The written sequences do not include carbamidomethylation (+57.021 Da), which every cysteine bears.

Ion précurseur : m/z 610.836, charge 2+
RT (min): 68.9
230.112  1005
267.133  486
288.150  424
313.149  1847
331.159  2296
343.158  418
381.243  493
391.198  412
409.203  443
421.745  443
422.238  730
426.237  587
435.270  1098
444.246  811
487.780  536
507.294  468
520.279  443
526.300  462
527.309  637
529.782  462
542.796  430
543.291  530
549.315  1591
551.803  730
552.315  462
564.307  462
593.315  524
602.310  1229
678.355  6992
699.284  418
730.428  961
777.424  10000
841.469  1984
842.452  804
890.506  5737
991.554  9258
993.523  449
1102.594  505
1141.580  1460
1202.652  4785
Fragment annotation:
y3 +LFR: 435.27
y4 +N: 549.32
y5 +E: 678.36
y6 +V: 777.42
y7 +I: 890.51
y8 +T: 991.55
b2 +TQ: 230.11
b3 +T: 331.16
b4 +I: 444.25
y9-NH3: 1102.59
y9-NH3^2: 551.80
b3-H2O: 313.15
b4-H2O: 426.24
internal-VEN: 343.16
Likeliest peptide: TQTIVENLFR
Probability: 0.99
Could also be: none
Mods: none
Theoretical neutral mass: 1219.6561 Da
Share of listed intensity explained: 67%
Bond coverage: 6 of 9
Cleavage: one end was not made by the enzyme
Stretches of unproven order: T1-Q2, L8-R10

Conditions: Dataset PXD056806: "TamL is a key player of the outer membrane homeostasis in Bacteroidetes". The material is from Flavobacterium johnsoniae. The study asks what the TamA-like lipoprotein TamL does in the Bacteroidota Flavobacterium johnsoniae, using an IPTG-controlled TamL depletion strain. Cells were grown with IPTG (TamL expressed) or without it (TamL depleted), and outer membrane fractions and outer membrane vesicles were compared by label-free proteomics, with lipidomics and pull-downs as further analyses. Sample details: medium: CYE medium. enzyme=trypsin. The instrument in this experiment was timsTOF Pro.